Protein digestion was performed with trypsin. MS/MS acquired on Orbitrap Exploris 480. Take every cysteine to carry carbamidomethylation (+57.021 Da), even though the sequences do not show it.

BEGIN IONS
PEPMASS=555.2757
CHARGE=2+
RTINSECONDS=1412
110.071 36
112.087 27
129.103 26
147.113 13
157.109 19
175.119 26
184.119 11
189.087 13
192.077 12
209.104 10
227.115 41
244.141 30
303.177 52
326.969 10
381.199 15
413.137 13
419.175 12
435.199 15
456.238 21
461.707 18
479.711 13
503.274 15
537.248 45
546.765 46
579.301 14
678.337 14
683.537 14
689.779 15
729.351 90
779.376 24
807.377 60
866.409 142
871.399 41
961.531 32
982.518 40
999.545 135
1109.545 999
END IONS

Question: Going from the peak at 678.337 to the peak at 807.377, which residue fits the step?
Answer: Here the gap is 129.040, a match for glutamate (E) with its residue mass of 129.043.

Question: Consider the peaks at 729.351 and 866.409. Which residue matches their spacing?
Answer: Here the gap is 137.058, a match for histidine (H) with its residue mass of 137.059.

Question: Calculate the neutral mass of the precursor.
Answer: Subtract 1.00728 from the m/z and multiply the result by 2: 1108.537 Da.

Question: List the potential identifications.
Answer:
#1 SRHPEAEQR	98%

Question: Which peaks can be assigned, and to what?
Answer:
175.119 y1 +R
303.177 y2 +Q
729.351 y6
866.409 y7 +H
244.141 b2 +SR
381.199 b3 +H
678.337 b6 +PEA
807.377 b7 +E
157.109 y1-H2O
227.115 b2-NH3
779.376 a7
546.765 precursor-NH3 2+
1109.545 precursor
435.199 int HPEA
110.071 imm(H)
112.087 imm(R-NH3)

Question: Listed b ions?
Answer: b2, b3, b6 and b7.